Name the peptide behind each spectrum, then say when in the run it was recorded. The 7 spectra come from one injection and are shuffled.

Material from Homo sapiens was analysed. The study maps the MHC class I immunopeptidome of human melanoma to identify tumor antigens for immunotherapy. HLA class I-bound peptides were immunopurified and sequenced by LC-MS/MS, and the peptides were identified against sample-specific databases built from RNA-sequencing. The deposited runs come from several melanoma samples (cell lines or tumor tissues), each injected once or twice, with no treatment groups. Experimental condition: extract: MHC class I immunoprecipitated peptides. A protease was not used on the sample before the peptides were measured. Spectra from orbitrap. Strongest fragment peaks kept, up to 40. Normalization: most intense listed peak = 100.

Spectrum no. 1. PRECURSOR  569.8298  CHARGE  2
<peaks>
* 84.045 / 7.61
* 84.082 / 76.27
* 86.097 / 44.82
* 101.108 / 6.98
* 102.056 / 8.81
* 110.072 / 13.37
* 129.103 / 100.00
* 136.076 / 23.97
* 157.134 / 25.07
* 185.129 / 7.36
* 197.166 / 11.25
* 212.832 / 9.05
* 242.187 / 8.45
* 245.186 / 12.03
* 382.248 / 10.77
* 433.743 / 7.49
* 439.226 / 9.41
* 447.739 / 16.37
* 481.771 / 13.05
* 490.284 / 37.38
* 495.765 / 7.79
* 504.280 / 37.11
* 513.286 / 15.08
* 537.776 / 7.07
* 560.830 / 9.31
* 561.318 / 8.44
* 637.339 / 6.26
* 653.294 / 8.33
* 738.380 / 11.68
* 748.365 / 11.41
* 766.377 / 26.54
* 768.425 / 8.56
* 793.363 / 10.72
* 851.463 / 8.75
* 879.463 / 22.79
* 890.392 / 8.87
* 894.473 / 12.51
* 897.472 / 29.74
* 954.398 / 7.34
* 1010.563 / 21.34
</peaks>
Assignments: 245.186 y2, 382.248 y3, 768.425 y6, 897.472 y7, 1010.563 y8, 242.187 b2, 894.473 b7, 447.739 b7(2+), 504.280 b8(2+), 879.463 y7-H2O, 439.226 b7-NH3(2+), 495.765 b8-NH3(2+), 101.108 a1, 560.830 prec-H2O(2+), 561.318 prec-NH3(2+), 84.045 imm(E-H2O), 84.082 imm(K-NH3), 86.097 imm(L/I), 102.056 imm(E), 110.072 imm(H)
Matches: {"KLEEKEHLL": "99%"}
Eluted at 39.6 min

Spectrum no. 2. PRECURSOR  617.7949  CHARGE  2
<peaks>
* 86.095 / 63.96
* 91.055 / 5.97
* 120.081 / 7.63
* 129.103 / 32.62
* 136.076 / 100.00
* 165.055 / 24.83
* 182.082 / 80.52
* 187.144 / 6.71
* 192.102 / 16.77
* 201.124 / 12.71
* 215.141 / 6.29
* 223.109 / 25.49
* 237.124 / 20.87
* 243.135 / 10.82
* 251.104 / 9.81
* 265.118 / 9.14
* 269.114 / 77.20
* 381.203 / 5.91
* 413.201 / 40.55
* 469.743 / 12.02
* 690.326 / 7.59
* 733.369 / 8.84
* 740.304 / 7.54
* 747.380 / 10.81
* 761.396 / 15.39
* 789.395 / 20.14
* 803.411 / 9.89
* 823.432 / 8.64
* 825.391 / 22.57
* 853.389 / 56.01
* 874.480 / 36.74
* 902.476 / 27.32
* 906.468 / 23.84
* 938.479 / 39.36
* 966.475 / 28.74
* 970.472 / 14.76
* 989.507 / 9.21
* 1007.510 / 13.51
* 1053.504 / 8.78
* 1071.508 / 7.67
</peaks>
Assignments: 182.082 y1, 269.114 y2, 823.432 y7, 970.472 y8, 1071.508 y9, 265.118 b2, 740.304 b6, 853.389 b7, 966.475 b8, 1053.504 b9, 251.104 y2-H2O, 906.468 y8-CH4SO, 1007.510 y9-CH4SO, 789.395 b7-CH4SO, 902.476 b8-CH4SO, 989.507 b9-CH4SO, 237.124 a2, 825.391 a7, 938.479 a8, 201.124 int IS, 86.095 imm(L/I), 136.076 imm(Y)
Matches: {"YTM(+15.99)DRGLISY": "99%"}
Eluted at 60.0 min

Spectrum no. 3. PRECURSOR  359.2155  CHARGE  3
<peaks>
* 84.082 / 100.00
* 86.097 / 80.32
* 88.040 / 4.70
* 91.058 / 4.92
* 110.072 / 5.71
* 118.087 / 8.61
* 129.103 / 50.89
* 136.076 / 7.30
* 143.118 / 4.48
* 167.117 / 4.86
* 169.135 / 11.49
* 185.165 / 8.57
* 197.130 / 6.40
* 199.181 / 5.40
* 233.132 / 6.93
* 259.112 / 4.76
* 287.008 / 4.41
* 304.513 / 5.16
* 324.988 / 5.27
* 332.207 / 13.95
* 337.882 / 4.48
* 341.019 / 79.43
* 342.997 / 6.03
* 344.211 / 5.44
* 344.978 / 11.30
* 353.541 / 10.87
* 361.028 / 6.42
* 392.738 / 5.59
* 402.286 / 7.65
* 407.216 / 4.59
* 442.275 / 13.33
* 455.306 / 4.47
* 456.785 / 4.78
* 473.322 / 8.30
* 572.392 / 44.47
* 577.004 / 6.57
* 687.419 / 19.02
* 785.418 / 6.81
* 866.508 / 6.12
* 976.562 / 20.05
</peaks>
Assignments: 118.087 y1, 402.286 y3, 572.392 y5, 687.419 y6, 344.211 y6(2+), 259.112 b2-NH3, 407.216 b7-NH3(2+), 337.882 prec-CH4SO(3+), 353.541 prec-NH3(3+), 84.082 imm(K-NH3), 86.097 imm(L/I), 88.040 imm(D)
Matches: {"KM(+15.99)LDGLRKV": "99%"}
Eluted at 33.3 min

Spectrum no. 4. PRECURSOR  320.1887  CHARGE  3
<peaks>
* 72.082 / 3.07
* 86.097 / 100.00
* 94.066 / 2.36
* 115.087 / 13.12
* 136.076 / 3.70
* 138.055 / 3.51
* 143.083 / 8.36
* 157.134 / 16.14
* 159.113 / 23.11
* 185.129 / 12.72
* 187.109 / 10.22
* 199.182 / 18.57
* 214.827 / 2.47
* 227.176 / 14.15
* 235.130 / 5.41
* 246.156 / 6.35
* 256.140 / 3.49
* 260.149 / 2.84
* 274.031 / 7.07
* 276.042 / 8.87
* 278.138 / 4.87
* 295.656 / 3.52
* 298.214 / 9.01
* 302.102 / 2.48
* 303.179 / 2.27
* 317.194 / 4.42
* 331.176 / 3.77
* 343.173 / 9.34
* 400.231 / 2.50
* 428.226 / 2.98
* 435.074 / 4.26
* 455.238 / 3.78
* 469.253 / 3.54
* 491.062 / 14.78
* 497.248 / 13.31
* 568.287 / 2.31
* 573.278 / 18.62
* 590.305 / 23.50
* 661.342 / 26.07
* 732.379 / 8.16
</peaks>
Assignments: 246.156 y2, 317.194 y3, 590.305 y6, 295.656 y6(2+), 661.342 y7, 331.176 y7(2+), 732.379 y8, 227.176 b2, 298.214 b3, 573.278 y6-NH3, 199.182 a2, 115.087 int AA-CO, 143.083 int AA, 157.134 int LA-CO, 185.129 int LA, 86.097 imm(L/I)
Matches: {"LLAAAMAAAR": "98%"}
Eluted at 62.4 min

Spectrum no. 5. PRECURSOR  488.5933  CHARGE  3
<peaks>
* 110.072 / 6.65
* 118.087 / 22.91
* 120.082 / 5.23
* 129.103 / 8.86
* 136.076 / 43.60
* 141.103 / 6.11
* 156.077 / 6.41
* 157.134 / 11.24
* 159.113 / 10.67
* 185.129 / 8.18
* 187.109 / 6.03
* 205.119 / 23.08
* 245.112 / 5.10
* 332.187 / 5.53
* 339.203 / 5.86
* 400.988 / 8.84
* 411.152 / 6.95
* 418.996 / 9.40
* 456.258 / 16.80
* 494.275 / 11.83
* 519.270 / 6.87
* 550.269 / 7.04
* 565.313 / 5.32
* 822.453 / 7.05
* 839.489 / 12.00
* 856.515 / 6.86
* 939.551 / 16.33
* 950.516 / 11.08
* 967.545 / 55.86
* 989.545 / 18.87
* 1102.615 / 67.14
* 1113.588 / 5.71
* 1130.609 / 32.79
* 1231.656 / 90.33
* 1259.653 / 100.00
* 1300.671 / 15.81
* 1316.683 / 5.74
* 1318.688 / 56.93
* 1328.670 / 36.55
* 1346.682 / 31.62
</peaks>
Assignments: 118.087 y1, 205.119 y2, 185.129 b2, 456.258 b4, 839.489 b7, 967.545 b8, 1130.609 b9, 1259.653 b10, 1346.682 b11, 187.109 y2-H2O, 822.453 b7-NH3, 950.516 b8-NH3, 1113.588 b9-NH3, 1328.670 b11-H2O, 157.134 a2, 939.551 a8, 1102.615 a9, 1231.656 a10, 1318.688 a11, 136.076 imm(Y)
Matches: {"ALRDVRQQYESV": "99%"}
Eluted at 45.5 min

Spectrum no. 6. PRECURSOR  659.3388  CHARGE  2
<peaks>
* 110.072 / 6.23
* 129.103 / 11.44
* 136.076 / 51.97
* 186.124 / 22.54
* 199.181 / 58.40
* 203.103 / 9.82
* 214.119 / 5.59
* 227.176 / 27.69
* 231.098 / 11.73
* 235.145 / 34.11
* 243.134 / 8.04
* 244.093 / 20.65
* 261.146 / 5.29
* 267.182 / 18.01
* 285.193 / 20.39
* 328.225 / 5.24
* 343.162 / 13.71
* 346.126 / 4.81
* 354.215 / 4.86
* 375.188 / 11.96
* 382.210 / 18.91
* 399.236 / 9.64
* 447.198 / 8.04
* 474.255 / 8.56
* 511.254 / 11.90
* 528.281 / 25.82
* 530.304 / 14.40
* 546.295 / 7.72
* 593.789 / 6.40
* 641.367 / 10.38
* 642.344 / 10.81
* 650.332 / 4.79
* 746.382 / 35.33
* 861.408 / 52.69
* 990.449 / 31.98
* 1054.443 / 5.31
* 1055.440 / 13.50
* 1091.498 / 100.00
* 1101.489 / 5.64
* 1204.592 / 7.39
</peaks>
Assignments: 530.304 y4, 746.382 y6, 861.408 y7, 990.449 y8, 1091.498 y9, 1204.592 y10, 227.176 b2, 328.225 b3, 593.789 b10(2+), 399.236 y3-NH3, 199.181 a2, 650.332 prec-H2O(2+), 203.103 int TE-CO, 231.098 int TE, 244.093 int EN, 346.126 int TED
Matches: {"LLTEDSENQRL": "99%"}
Eluted at 51.9 min

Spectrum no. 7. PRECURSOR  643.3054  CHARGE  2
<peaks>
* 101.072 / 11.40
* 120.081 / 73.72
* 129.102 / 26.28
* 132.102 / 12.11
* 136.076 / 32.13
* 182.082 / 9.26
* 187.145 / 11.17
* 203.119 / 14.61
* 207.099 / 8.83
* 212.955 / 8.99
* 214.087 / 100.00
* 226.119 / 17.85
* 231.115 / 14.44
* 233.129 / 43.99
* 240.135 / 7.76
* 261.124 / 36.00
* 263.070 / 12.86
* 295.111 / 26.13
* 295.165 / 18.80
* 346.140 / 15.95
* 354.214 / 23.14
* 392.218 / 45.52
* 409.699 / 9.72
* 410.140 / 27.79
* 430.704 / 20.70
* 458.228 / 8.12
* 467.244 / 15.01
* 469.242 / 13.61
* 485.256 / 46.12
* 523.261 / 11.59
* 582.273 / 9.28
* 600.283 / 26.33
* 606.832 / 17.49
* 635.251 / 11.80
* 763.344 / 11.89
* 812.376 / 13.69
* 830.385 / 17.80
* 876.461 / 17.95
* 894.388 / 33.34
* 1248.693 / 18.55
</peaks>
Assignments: 132.102 y1, 295.165 y2, 392.218 y3, 523.261 y4, 876.461 y7, 295.111 b2, 410.140 b3, 635.251 b5, 763.344 b6, 894.388 b7, 231.115 b2-CH4SO, 346.140 b3-CH4SO, 830.385 b7-CH4SO, 354.214 int PQK, 469.242 int DPQK, 485.256 int PQKM, 101.072 imm(Q), 120.081 imm(F), 136.076 imm(Y)
Matches: {"FM(+15.99)DPQKMPYL": "99%"}
Eluted at 72.4 min